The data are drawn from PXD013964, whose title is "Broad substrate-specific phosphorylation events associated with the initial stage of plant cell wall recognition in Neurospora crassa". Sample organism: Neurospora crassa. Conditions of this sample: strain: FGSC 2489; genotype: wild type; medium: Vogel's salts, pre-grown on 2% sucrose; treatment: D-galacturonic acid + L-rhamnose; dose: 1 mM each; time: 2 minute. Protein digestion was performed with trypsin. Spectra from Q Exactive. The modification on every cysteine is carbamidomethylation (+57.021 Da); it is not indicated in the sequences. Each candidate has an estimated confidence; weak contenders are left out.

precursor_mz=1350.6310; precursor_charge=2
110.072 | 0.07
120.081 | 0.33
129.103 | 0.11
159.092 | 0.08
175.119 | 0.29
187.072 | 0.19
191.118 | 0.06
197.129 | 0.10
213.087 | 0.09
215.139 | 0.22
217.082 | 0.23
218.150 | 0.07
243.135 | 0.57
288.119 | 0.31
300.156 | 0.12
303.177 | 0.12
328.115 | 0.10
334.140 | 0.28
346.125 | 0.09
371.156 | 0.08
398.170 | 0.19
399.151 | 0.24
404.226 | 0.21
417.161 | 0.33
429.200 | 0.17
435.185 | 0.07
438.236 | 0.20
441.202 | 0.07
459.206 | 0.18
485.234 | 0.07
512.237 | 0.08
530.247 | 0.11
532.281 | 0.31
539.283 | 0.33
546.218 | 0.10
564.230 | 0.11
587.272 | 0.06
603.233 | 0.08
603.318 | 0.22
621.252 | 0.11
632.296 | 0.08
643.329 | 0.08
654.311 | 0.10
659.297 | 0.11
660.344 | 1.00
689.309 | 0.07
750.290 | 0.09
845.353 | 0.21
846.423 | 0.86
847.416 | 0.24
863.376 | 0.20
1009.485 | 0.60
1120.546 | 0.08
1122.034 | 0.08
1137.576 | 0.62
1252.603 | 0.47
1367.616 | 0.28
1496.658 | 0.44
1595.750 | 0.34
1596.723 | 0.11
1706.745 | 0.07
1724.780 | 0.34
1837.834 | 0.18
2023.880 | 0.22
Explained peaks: y1 +R 175.119, y2 +Q 303.177, y3 +T 404.226, y4 +Q 532.281, y5 +A 603.318, y6 +G 660.344, y7 +W 846.423, y8 +Y 1009.485, y9 +K 1137.576, y10 +D 1252.603, y11 +D 1367.616, y12 +E 1496.658, y13 +V 1595.750, y14 +E 1724.780, b2 +IE 243.135, b4 +TD 459.206, b5 +A 530.247, b8 +FGE 863.376, y9-NH3 1120.546, y14-H2O 1706.745, b4-H2O 441.202, b5-H2O 512.237, b6-H2O 659.297, b8-H2O 845.353, b16-NH3 1837.834, b17-NH3 2023.880, a2 215.139, internal-DA 187.072, internal-TD 217.082, internal-TDA 288.119, internal-GEI 300.156, internal-ETD-H2O 328.115, internal-DAF 334.140, internal-ETD 346.125, internal-ETDA 417.161, internal-GEIE 429.200, internal-TDAF 435.185, F immonium 120.081, W immonium 159.092
Likeliest peptide: IETDAFGEIEVEDDKYWGAQTQR
Confidence: secure
Mods: none | Elemental formula: C118H174N30O43 | Precursor error: +4.6 ppm | Protein match: fumarate hydratase (tca-14, Q7S3Z6) | Organism: Neurospora crassa